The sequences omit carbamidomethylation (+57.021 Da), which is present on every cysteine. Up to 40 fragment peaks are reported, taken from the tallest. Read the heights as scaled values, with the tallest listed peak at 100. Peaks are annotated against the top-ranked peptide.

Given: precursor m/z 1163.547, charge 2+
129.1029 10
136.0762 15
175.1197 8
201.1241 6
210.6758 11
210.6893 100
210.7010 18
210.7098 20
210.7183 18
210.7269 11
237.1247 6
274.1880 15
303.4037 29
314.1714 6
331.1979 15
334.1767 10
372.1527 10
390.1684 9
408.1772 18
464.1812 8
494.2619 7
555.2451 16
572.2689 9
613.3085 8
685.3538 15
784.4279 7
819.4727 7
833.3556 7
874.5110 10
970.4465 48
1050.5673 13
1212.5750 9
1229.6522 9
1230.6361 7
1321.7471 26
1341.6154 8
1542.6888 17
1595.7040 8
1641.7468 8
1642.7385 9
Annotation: 175.1197 (y_1) | 201.1241 (b_2) | 274.1880 (y_2) | 372.1527 (internal NEQ) | 555.2451 (b_5-NH3) | 572.2689 (b_5) | 613.3085 (y_5) | 685.3538 (b_6) | 784.4279 (b_7) | 970.4465 (y_8) | 1212.5750 (y_10) | 1341.6154 (y_11) | 1542.6888 (y_13) | 1641.7468 (y_14) | 1642.7385 (y_14 M+1)
Suggested sequence: SLNEQIVSNEELPMESHDVR
ID confidence: 90%
Alternatives: none
Mods: none
Formula: C96H156N28O37S
Theoretical neutral mass: 2325.0907 Da
Bonds covered: 10 of 19
Peptide ends: one end was not made by the enzyme

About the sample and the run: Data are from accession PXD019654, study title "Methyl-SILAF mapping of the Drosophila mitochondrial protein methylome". The origin of the sample is Drosophila melanogaster. Digestion: trypsin. Fragmented using HCD.